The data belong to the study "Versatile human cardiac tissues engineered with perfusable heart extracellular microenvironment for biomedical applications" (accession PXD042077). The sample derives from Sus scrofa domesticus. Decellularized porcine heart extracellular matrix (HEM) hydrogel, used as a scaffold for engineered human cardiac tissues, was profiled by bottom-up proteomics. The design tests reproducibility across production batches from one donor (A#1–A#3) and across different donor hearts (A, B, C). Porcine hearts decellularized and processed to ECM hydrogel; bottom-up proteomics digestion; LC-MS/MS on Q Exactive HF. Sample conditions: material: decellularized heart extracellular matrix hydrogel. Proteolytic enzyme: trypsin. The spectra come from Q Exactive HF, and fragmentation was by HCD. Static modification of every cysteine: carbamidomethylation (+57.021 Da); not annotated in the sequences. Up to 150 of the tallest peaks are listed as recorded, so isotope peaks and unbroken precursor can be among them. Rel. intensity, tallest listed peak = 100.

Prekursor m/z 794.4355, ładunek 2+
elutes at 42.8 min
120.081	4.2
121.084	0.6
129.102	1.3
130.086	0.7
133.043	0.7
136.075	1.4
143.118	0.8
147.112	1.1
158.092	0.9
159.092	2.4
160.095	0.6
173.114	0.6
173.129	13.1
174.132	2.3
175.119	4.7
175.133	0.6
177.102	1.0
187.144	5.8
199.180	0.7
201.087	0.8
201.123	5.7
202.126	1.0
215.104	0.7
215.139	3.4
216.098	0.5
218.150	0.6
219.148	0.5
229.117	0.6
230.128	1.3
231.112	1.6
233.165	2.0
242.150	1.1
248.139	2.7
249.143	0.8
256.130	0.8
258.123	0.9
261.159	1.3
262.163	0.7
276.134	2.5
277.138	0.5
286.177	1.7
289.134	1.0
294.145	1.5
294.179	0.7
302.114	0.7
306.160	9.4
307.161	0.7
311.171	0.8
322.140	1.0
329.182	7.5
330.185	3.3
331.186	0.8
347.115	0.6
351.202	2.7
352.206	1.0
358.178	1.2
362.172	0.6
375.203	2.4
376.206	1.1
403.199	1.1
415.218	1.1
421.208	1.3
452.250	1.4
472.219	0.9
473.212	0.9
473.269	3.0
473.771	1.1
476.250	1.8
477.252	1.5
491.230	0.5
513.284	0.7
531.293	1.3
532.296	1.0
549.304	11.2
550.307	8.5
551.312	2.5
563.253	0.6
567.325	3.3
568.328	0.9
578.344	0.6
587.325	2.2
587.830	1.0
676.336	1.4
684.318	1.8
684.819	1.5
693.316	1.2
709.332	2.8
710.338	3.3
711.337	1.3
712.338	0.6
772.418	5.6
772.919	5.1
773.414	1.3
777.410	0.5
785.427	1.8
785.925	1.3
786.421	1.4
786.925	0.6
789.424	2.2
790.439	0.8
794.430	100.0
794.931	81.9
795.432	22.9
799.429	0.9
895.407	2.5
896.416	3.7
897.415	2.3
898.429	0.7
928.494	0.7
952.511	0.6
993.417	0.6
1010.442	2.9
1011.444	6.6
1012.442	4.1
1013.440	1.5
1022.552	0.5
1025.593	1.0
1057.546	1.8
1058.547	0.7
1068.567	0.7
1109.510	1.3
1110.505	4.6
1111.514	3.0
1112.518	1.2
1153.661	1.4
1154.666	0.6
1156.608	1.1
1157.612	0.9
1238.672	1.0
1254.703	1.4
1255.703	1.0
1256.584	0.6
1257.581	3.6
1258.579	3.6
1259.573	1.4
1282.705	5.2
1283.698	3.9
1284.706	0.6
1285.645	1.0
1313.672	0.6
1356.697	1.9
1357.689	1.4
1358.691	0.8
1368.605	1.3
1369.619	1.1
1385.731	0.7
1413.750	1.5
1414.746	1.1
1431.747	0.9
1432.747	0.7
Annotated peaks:
| m/z | ion |
|---|---|
| 175.119 | y1 |
| 306.160 | y2 |
| 563.253 | y4 |
| 676.336 | y5 |
| 789.424 | y6 |
| 473.269 | y7++ |
| 587.325 | y9++ |
| 215.139 | b2 |
| 286.177 | b3 |
| 415.218 | b4 |
| 799.429 | b7 |
| 1025.593 | b9 |
| 1153.661 | b10 |
| 1282.705 | b11 |
| 1413.750 | b12 |
| 158.092 | y1-NH3 |
| 289.134 | y2-NH3 |
| 928.494 | y7-NH3 |
| 1057.546 | y8-NH3 |
| 1156.608 | y9-NH3 |
| 1285.645 | y10-NH3 |
| 1356.697 | y11-NH3 |
| 187.144 | a2 |
| 1254.703 | a11 |
| 785.427 | precursor-H2O++ |
| 794.430 | precursor++ |
| 307.161 | y2 13C |
| 473.771 | y7++ 13C |
| 587.830 | y9++ 13C |
| 785.925 | precursor-H2O++ 13C |
| 786.421 | precursor-H2O++ 13C2 |
| 786.925 | precursor-H2O++ 13C3 |
| 794.931 | precursor++ 13C |
| 795.432 | precursor++ 13C2 |
| 1058.547 | y8-NH3 13C |
| 1154.666 | b10 13C |
| 1157.612 | y9-NH3 13C |
| 1255.703 | a11 13C |
| 1283.698 | b11 13C |
| 1284.706 | b11 13C2 |
| 1357.689 | y11-NH3 13C |
| 1358.691 | y11-NH3 13C2 |
| 1414.746 | b12 13C |
Peptide candidates:
  TLAEVERLLQEMR (90%)
Modifications: none
Chemical formula: C67H118N20O22S
Theoretical neutral mass: 1586.8450 Da
Intensity explained: 58%
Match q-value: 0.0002
Neutral mass: 1586.856 Da
Residues whose order the peaks leave open: T1-L2, V5-E6
Another precursor seems to contribute: SIQFVDWCPTGFK (2+), giving y1 147.112, b2 201.123, y2 294.179, b3 329.182, y3 351.202, y4 452.250, b4 476.250, y5 549.304, y6 709.332, y8 1010.442, y9 1109.510, y10 1256.584